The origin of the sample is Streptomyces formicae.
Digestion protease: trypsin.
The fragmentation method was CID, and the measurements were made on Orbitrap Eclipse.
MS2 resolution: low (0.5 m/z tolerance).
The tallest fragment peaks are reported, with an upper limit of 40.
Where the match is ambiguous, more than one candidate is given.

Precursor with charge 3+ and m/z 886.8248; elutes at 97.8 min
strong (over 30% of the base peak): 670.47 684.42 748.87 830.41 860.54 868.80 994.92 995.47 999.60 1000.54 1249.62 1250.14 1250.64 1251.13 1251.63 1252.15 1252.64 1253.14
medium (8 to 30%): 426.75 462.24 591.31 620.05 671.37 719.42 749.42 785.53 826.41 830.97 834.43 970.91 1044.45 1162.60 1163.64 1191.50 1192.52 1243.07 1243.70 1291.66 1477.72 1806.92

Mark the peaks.
y6 670.47; y7 785.53; y9 999.60; y10 1162.60; y11 1291.66; y13 1477.72; y16 1806.92; b2 2+ 426.75; b5 2+ 591.31; b6 2+ 620.05; b7 2+ 684.42; b8 2+ 748.87; b9 2+ 830.41; b12 2+ 994.92; b13 2+ 1044.45; b17 2+ 1243.07; b2-H2O 834.43; y6 isotope 671.37

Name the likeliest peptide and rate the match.
(tmtpro)-K(tmtpro)DNSQGEEYLTDVLGILR
Conf.: secure